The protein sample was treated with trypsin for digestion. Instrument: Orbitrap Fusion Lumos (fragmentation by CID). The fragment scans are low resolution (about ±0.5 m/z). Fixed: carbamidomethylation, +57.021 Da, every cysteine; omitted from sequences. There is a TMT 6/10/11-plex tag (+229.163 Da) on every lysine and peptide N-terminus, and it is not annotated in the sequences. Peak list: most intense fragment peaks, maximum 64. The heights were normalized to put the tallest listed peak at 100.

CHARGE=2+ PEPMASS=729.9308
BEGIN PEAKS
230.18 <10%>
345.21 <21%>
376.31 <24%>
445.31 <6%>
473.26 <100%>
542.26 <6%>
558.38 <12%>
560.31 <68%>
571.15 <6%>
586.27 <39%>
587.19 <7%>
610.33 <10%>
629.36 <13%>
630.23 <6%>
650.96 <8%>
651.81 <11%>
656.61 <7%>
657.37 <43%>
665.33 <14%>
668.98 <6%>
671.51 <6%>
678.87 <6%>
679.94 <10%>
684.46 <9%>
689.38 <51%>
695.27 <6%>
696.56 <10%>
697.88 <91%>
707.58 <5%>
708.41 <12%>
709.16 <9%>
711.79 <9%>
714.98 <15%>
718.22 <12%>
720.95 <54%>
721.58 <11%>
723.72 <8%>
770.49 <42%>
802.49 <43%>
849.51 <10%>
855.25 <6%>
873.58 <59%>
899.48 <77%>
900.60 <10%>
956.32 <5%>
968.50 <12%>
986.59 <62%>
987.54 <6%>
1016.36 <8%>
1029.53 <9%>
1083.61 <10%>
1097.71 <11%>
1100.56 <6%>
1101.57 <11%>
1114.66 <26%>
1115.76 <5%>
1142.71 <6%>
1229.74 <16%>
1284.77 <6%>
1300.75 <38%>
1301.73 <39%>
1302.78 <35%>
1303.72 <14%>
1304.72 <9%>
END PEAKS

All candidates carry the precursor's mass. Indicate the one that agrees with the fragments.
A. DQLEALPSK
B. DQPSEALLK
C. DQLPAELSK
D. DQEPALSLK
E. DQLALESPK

It's E: DQLALESPK. b and y ions that find a matching peak: 11 for A, 9 for B, 8 for C, 8 for D and 14 for E.

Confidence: almost certain
Ion assignments: 345.21 b1; 376.31 y1; 445.31 a2; 473.26 b2 or y2; 542.26 y3-H2O; 558.38 a3; 560.31 y3; 586.27 b3; 587.19 b3 isotope; 629.36 a4; 657.37 b4; 671.51 y4-H2O; 689.38 y4; 720.95 prec-H2O^2; 770.49 b5; 802.49 y5; 873.58 y6; 899.48 b6; 900.60 b6 isotope; 968.50 b7-H2O; 986.59 y7; 987.54 y7 isotope; 1083.61 b8; 1097.71 y8-NH3; 1114.66 y8; 1115.76 y8 isotope